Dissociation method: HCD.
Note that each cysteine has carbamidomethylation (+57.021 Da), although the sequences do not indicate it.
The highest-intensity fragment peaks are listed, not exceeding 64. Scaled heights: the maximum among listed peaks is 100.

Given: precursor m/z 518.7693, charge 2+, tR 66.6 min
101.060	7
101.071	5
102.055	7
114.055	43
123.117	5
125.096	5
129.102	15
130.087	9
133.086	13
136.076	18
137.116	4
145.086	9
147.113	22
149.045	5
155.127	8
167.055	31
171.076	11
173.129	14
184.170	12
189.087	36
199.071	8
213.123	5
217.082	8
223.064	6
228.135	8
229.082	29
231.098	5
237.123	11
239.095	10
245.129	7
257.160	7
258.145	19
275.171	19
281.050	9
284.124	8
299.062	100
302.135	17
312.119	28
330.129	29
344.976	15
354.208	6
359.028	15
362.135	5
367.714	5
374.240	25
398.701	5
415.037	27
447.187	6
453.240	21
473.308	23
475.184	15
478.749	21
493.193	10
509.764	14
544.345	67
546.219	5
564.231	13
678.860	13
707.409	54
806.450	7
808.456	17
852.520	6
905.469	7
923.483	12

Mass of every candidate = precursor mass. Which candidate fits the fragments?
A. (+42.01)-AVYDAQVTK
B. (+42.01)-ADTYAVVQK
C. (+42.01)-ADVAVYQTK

Answer: B
Matched ions (b and y): 4 for A, 14 for B and 5 for C.

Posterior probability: 0.99
Fragment assignments: 101.071 = immonium Q, 114.055 = b1, 129.102 = y1-H2O, 130.087 = y1-NH3, 136.076 = immonium Y, 147.113 = y1, 189.087 = DT-CO internal, 199.071 = DT-H2O internal, 217.082 = DT internal, 228.135 = VQ internal, 229.082 = b2, 257.160 = y2-H2O, 258.145 = y2-NH3, 275.171 = y2, 302.135 = a3, 312.119 = b3-H2O, 330.129 = b3, 354.208 = y6++, 374.240 = y3, 453.240 = y8-H2O++, 473.308 = y4, 475.184 = b4-H2O, 493.193 = b4, 509.764 = precursor-H2O++, 544.345 = y5, 546.219 = b5-H2O, 564.231 = b5, 707.409 = y6, 808.456 = y7, 905.469 = y8-H2O, 923.483 = y8